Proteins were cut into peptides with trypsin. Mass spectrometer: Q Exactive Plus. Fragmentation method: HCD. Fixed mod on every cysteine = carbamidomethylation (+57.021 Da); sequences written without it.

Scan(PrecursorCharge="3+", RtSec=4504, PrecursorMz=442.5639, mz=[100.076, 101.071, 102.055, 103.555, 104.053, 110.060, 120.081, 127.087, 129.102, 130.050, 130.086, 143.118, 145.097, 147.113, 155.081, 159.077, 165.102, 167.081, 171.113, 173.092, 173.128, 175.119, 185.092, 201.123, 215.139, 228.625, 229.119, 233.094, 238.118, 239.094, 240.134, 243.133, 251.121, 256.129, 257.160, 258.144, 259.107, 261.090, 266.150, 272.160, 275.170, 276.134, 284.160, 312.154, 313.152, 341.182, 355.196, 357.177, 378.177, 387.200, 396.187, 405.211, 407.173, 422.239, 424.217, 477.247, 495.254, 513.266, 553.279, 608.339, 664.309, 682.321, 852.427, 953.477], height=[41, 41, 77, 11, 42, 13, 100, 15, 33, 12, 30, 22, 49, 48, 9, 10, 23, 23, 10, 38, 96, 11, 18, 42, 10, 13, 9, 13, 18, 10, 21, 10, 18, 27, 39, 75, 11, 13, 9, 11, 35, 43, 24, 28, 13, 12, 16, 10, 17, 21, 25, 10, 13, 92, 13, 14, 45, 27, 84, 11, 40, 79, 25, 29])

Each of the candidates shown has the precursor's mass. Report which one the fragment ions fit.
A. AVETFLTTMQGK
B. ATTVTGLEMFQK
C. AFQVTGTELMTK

B - ATTVTGLEMFQK.

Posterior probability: 0.99
Assignments: 101.071 [imm Q], 102.055 [imm E], 104.053 [imm M], 120.081 [imm F], 129.102 [y1-H2O+], 130.086 [y1-NH3+], 143.118 [int. GL-CO], 145.097 [a2+], 147.113 [y1+], 155.081 [b2-H2O+], 159.077 [int. TG], 171.113 [int. GL], 173.092 [b2+], 173.128 [int. TV-CO], 201.123 [int. TV], 215.139 [int. LE-CO], 233.094 [int. EM-CO], 243.133 [int. LE], 256.129 [b3-H2O+], 257.160 [y2-H2O+], 258.144 [y2-NH3+], 261.090 [int. EM], 272.160 [int. TGL], 275.170 [y2+], 276.134 [int. FQ], 355.196 [b4-H2O+], 405.211 [y3-NH3+], 407.173 [int. MFQ], 422.239 [y3+], 513.266 [b6-H2O+], 553.279 [y4+], 664.309 [y5-H2O+], 682.321 [y5+], 852.427 [y7+], 953.477 [y8+]